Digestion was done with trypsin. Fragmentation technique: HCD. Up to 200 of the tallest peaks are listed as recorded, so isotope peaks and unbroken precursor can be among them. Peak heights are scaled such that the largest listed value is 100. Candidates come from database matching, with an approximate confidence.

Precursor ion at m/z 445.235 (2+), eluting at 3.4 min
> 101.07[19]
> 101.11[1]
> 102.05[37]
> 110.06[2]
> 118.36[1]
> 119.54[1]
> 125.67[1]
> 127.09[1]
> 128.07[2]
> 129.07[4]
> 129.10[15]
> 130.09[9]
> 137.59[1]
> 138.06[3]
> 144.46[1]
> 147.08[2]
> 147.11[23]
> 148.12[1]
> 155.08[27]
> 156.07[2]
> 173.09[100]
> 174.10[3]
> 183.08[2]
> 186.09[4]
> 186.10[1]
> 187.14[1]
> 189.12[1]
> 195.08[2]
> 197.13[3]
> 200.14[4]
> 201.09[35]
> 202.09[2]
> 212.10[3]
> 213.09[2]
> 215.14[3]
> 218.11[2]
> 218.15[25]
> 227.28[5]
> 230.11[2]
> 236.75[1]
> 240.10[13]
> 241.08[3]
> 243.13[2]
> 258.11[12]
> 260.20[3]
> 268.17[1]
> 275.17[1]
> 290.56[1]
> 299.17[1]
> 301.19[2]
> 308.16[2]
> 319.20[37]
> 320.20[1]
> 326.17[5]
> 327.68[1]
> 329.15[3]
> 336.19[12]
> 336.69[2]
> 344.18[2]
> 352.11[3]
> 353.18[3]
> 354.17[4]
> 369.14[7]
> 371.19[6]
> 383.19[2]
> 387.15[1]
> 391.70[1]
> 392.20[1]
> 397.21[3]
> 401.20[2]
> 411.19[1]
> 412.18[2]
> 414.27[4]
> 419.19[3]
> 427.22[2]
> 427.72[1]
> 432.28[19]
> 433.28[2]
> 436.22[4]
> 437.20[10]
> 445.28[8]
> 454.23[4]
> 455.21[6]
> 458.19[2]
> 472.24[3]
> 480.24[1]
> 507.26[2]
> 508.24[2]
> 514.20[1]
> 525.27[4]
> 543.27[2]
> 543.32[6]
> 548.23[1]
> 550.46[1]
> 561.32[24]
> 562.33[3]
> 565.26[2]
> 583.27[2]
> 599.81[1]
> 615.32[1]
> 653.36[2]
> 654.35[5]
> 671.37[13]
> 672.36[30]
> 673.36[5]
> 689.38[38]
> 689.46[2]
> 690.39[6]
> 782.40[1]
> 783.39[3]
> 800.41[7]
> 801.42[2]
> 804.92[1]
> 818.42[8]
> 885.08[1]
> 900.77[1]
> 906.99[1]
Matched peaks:
* 147.11 = y1 +K
* 218.15 = y2 +A
* 319.20 = y3 +T
* 432.28 = y4 +L
* 561.32 = y5 +E
* 689.38 = y6 +Q
* 818.42 = y7 +E
* 201.09 = b2 +AE
* 329.15 = b3 +Q
* 458.19 = b4 +E
* 129.10 = y1-H2O
* 130.09 = y1-NH3
* 200.14 = y2-H2O
* 301.19 = y3-H2O
* 414.27 = y4-H2O
* 543.32 = y5-H2O
* 671.37 = y6-H2O
* 672.36 = y6-NH3
* 336.19 = y6-H2O^2
* 800.41 = y7-H2O
* 401.20 = y7-NH3^2
* 183.08 = b2-H2O
* 173.09 = a2
* 187.14 = int(LT-CO)
* 197.13 = int(LT-H2O)
* 215.14 = int(LT)
* 230.11 = int(EQ-CO)
* 240.10 = int(EQ-H2O)
* 243.13 = int(EL)
* 258.11 = int(EQ)
* 326.17 = int(ELT-H2O)
* 344.18 = int(ELT)
* 353.18 = int(QEL-H2O)
* 369.14 = int(EQE-H2O)
* 371.19 = int(QEL)
* 387.15 = int(EQE)
* 472.24 = int(QELT)
* 101.07 = immonium Q
* 101.11 = immonium K
* 102.05 = immonium E
* 148.12 = y1+i
* 174.10 = a2+i
* 202.09 = b2+i
* 320.20 = y3+i
* 433.28 = y4+i
* 562.33 = y5+i
* 673.36 = y6-NH3+i
* 690.39 = y6+i
* 801.42 = y7-H2O+i
Possible sequences:
1. AEQELTAK - high
Molecular formula: C37H64N10O15 | Monoisotopic mass: 888.4553 Da | Intensity explained: 77% | Bonds covered: 7 of 7 | Precursor neutral mass: 888.455 Da | Order not shown by the fragments: none